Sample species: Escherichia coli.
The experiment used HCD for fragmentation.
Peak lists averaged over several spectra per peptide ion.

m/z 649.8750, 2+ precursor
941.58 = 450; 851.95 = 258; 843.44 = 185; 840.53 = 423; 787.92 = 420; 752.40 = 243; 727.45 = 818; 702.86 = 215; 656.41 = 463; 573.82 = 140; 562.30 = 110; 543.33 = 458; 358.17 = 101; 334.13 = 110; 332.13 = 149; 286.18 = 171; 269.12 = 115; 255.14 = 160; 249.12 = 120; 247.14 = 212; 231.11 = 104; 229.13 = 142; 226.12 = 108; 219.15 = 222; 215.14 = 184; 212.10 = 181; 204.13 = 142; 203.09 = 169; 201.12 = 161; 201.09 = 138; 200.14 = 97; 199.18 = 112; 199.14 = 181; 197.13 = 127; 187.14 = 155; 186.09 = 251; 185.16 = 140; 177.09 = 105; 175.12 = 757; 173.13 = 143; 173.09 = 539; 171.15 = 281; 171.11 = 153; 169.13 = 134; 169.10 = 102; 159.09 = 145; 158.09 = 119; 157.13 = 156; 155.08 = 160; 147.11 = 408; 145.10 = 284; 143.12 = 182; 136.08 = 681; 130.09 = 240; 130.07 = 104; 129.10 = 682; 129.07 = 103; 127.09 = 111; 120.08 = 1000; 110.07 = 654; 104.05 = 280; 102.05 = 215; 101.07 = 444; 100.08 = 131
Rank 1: ATGQTLALSAIPR
Chance of being right: 99%
Mods: none; Elemental formula: C56H99N17O18; Calculated mass: 1297.7354 Da; Species: Escherichia coli; Order taken from the database: A1-T2, G3-Q4, S9-P12
Peaks accounted for: 175.12: y1, 543.33: y5, 656.41: y6, 727.45: y7, 840.53: y8, 941.58: y9, 173.09: b2, 358.17: b4, 158.09: y1-17, 255.14: y2-17, 155.08: b2-18, 212.10: b3-18, 145.10: a2, 286.18: TLA internal, 101.07: imm(Q)